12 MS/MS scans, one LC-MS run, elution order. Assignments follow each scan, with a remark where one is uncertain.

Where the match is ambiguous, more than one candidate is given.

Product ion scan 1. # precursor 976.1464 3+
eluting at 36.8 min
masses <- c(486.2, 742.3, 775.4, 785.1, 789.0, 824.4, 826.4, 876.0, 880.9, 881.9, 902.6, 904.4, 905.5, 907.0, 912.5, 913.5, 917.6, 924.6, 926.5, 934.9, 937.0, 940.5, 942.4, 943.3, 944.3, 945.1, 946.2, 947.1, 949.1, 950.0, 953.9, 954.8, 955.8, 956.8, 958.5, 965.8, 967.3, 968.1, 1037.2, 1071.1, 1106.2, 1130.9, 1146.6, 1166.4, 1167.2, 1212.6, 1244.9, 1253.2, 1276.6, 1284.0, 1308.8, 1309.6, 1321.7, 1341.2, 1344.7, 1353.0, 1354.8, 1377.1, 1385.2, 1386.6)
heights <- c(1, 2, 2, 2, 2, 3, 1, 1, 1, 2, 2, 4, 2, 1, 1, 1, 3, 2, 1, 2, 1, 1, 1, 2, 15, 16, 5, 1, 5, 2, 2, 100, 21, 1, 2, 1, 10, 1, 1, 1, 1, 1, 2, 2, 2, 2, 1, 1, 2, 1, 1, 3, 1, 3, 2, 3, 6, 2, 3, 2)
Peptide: [+229.1629]-QQQQM[+15.9949]EQEK[+229.1629]QELMASMEEAR 0.99
Annotation: 881.9: y13-H2O++ | 945.1: b11++ | 954.8: y14++ | 1166.4: y10+ | 1341.2: b18++

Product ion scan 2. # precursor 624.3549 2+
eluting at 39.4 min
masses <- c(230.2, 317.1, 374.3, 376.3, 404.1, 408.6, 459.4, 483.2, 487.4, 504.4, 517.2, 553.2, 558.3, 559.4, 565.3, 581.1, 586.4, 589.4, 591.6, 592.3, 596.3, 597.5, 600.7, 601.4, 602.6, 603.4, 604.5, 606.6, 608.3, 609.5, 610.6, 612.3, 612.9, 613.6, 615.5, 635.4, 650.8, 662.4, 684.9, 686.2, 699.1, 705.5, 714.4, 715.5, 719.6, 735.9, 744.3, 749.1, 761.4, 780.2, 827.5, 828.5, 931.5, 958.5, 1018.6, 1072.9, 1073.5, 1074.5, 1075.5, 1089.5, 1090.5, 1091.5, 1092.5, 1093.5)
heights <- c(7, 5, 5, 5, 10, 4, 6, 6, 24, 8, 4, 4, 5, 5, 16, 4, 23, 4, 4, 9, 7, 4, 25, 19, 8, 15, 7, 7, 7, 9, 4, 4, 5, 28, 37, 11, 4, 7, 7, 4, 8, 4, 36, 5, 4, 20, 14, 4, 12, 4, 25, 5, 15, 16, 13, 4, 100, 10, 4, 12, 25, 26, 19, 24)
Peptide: [+229.1629]-SGLVQLMDR 0.99
Annotation: 317.1: b1+ | 374.3: b2+ | 404.1: y3-NH3+ | 459.4: a3+ | 487.4: b3+ | 517.2: y4-NH3+ | 558.3: a4+ | 586.4: b4+ | 615.5: prec-H2O++ | 662.4: y5+ | 714.4: b5+ | 715.5: b5+ 13C | 744.3: y6-NH3+ | 761.4: y6+ | 827.5: b6+ | 828.5: b6+ 13C | 931.5: y8+ | 958.5: b7+ | 1073.5: b8+ | 1074.5: b8+ 13C

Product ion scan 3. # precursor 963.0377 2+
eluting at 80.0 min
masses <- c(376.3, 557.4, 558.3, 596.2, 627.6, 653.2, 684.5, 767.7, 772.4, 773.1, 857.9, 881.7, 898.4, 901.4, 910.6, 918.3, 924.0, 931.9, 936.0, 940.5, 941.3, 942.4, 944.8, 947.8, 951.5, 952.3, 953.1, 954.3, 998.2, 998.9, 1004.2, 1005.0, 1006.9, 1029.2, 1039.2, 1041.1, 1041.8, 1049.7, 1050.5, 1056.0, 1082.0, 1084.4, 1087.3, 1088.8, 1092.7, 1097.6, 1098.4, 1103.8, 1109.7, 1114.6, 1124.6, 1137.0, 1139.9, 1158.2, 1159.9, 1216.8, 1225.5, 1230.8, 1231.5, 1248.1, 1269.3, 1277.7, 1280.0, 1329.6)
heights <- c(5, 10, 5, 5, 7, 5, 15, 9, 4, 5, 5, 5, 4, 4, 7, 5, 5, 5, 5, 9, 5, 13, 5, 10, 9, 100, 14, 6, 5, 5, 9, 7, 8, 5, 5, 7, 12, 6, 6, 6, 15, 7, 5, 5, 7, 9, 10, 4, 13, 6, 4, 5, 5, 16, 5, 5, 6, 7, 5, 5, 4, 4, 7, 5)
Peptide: no confident match

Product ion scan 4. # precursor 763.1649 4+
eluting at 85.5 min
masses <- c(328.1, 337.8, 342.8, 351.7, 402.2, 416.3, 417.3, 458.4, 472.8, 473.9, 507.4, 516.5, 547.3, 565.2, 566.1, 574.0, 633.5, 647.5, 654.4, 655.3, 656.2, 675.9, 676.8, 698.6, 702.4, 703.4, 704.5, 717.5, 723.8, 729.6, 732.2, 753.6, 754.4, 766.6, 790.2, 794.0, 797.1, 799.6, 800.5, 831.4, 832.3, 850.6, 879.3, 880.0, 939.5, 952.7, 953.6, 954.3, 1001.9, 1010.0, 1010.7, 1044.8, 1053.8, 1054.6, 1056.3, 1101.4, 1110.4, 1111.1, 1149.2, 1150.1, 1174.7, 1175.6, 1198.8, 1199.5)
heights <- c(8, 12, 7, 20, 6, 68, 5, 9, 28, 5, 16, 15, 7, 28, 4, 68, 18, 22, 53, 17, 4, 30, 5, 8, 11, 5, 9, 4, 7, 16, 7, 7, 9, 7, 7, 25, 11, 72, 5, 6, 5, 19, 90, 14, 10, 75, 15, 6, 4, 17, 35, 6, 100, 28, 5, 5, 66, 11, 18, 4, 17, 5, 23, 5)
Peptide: [+229.1629]-TLPIVFLAQVSGMNVFASRSFENHR 0.45
Annotation: 351.7: y5++ | 416.3: a2+ | 654.4: b4+ | 655.3: b4+ 13C | 702.4: y5+ | 703.4: y5+ 13C | 717.5: y19+++ | 753.6: b5+ | 766.6: y20+++ | 794.0: b13++ | 799.6: y21+++ | 1010.0: b17++ or y18-H2O++ | 1149.2: y20++ | 1174.7: b20++ | 1198.8: y21++

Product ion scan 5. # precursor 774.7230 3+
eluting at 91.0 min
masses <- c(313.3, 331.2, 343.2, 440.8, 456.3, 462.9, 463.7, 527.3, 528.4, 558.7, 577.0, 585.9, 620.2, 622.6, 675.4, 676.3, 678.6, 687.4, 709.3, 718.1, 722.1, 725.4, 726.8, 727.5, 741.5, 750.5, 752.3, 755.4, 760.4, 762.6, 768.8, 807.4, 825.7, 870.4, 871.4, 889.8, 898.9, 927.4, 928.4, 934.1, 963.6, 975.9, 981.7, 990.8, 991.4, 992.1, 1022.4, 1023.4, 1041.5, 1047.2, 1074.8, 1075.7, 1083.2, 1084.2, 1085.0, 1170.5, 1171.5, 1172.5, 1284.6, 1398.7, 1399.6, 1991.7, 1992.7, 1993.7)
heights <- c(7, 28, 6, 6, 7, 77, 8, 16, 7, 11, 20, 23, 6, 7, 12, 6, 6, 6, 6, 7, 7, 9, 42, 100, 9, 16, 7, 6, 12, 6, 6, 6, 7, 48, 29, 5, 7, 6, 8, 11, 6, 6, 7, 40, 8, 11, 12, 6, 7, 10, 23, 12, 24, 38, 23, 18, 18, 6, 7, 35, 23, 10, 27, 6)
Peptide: [+229.1629]-LLAC[+125.0477]DGNEIDTMFVDRR 0.99
Annotation: 313.3: y2-H2O+ | 331.2: y2+ | 343.2: b1+ | 456.3: b2+ | 462.9: y7++ | 527.3: b3+ | 528.4: b3+ 13C | 577.0: y9++ or b8-H2O++ | 585.9: b8++ | 675.4: y5-NH3+ | 676.3: y5-NH3+ 13C | 726.8: y12++ | 741.5: b11-H2O++ | 750.5: b11++ | 755.4: b4+ | 768.8: prec-H2O+++ | 870.4: b5+ | 871.4: b5+ 13C | 898.9: y14++ | 927.4: b6+ | 934.1: y15++ | 990.8: y16++ | 1022.4: y8-NH3+ | 1041.5: b7+ | 1074.8: b16++ | 1170.5: b8+ | 1398.7: b10+ | 1399.6: b10+ 13C

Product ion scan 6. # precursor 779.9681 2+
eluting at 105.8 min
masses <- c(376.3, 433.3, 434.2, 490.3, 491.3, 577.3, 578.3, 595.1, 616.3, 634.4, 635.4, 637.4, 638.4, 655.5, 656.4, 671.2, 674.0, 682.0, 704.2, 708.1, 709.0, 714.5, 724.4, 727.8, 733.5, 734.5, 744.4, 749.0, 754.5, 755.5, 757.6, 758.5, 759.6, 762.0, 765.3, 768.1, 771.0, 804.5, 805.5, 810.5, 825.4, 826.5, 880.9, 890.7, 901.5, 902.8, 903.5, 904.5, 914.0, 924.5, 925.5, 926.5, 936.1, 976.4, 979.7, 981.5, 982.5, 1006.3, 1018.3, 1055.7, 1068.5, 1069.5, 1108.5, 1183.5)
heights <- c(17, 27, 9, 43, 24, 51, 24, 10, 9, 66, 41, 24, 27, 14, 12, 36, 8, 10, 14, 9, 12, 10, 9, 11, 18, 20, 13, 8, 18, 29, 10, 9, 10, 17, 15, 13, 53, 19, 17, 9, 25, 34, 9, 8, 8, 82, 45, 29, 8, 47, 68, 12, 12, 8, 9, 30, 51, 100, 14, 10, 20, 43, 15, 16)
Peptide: no confident match

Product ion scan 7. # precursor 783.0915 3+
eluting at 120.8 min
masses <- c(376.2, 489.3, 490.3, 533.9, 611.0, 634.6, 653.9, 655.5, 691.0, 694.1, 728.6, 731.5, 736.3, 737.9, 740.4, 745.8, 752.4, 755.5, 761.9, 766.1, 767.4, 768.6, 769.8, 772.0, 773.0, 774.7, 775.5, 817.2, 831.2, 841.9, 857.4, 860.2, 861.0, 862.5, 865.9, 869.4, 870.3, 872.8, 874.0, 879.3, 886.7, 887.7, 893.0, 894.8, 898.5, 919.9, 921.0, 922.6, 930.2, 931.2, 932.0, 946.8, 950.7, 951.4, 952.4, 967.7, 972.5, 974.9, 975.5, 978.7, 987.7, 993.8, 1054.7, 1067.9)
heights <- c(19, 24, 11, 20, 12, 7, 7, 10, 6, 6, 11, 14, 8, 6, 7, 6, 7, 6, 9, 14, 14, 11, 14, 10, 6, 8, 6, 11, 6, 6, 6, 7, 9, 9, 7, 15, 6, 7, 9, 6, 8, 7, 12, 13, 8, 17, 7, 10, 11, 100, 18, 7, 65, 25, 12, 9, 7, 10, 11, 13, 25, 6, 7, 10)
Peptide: no confident match

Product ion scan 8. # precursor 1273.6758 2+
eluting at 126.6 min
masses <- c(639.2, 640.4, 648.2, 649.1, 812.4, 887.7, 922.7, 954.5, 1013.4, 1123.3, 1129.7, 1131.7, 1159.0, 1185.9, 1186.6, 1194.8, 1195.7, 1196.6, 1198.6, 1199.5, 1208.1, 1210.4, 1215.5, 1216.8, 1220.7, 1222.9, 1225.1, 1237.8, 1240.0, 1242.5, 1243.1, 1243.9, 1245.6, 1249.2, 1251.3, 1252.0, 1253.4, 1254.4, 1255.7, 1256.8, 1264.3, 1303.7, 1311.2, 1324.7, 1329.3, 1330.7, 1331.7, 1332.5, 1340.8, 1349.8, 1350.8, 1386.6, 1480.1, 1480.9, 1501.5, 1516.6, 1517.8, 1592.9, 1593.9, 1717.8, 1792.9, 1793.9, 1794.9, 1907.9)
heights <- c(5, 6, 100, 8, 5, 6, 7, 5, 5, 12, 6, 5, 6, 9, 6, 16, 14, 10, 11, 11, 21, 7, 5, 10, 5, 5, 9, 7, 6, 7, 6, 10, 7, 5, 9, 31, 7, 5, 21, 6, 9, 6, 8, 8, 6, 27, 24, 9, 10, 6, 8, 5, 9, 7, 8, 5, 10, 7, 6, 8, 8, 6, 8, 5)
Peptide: not identified

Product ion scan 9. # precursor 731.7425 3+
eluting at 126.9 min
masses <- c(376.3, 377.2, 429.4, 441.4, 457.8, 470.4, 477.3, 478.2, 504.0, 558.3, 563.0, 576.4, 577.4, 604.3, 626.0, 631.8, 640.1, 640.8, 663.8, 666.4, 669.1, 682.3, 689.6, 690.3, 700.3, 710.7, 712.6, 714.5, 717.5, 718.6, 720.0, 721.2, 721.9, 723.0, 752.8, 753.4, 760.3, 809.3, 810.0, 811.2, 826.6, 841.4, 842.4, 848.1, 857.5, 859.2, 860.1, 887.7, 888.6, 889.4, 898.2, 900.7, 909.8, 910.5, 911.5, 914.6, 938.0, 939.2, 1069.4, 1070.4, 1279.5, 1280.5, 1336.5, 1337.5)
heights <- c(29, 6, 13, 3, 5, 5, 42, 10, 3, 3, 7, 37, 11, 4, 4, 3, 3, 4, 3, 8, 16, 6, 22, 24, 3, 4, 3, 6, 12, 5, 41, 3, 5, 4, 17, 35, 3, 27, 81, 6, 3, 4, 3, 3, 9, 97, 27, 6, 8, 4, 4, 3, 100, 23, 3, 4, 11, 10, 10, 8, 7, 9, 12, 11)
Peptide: [+229.1629]-TFDTFC[+125.0477]PLGPALVTK[+229.1629] 0.99
Annotation: 376.3: y1+ | 377.2: y1+ 13C | 429.4: y6++ | 457.8: y7++ | 477.3: y2+ | 558.3: y3-H2O+ | 563.0: y9++ | 576.4: y3+ | 577.4: y3+ 13C | 669.1: b9++ | 689.6: y4+ | 717.5: b10++ | 752.8: b11++ | 809.3: b12++ | 841.4: b5+ | 857.5: y6+ | 859.2: b13++ | 909.8: b14++ | 914.6: y7+ | 1069.4: b6+ | 1070.4: b6+ 13C | 1279.5: b8+ | 1336.5: b9+ | 1337.5: b9+ 13C

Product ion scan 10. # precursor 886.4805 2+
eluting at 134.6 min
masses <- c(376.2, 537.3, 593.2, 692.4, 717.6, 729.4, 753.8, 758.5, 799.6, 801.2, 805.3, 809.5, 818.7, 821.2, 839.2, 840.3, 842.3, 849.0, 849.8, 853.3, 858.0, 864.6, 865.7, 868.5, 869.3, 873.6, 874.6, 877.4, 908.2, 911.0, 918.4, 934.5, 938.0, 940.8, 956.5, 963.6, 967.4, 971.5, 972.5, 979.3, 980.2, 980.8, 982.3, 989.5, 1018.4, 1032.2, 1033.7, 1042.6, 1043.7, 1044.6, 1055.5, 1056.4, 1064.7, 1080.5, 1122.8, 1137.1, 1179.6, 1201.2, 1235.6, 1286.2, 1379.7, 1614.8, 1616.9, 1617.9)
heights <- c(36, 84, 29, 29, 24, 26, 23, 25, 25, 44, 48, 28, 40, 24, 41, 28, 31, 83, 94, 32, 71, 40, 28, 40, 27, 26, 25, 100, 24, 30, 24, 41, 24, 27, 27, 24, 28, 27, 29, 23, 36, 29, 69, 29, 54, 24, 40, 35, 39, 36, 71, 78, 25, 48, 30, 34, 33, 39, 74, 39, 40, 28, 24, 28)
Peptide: [+229.1629]-YSLVLEVSDSGAFR 0.99
Annotation: 537.3: y5+ | 593.2: b3+ | 692.4: b4+ | 877.4: prec-H2O++ | 934.5: b6+ | 967.4: y9+ | 1033.7: b7+ | 1080.5: y10+ | 1179.6: y11+ | 1235.6: b9+ | 1379.7: y13+

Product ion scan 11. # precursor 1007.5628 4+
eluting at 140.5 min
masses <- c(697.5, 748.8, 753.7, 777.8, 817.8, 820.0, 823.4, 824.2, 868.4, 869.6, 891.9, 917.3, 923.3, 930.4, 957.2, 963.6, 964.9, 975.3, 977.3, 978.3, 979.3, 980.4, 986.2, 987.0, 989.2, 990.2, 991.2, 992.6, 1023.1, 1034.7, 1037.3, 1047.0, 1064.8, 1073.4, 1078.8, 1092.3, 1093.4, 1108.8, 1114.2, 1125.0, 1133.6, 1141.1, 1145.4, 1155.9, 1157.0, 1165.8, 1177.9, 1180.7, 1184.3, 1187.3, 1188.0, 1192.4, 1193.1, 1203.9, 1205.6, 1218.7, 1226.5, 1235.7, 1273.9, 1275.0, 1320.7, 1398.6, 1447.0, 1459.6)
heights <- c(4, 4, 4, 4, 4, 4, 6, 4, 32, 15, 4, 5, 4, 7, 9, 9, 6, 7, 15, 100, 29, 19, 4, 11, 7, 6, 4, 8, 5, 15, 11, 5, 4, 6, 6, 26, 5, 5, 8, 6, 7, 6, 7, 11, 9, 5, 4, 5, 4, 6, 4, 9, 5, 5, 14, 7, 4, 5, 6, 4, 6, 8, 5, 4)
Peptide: [+229.1629]-SIYFQPPSFYVSAQDLPNIENGGVAVLTGK[+229.1629]K[+229.1629] 0.90
Annotation: 868.4: b5+ | 869.6: b5+ 13C | 978.3: y15++ | 1034.7: y16++ | 1037.3: b16++ | 1092.3: y17++ | 1273.9: y8+ | 1275.0: y8+ 13C

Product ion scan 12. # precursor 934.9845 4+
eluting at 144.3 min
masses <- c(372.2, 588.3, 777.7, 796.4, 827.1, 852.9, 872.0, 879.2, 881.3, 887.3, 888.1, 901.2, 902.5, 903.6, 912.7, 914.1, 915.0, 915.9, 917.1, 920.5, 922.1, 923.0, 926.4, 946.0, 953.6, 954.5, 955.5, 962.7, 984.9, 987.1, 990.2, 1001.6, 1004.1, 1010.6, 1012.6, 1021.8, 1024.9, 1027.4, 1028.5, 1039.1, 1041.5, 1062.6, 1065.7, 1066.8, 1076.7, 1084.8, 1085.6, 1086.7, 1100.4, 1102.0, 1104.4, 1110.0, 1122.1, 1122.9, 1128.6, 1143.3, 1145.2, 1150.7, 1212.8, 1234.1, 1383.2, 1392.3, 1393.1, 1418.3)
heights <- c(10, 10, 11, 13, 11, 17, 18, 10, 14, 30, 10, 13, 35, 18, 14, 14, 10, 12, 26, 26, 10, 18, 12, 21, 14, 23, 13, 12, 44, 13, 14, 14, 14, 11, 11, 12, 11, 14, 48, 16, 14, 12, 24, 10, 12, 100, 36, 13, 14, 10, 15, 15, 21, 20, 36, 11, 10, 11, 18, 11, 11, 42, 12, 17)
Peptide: no confident match

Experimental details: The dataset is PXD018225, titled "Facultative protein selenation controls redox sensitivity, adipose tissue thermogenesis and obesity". Species sampled: Mus musculus. Protein digestion was performed with trypsin. Precursors were fragmented using CID; instrument: LTQ Orbitrap Velos. MS2 resolution: low (0.5 m/z tolerance).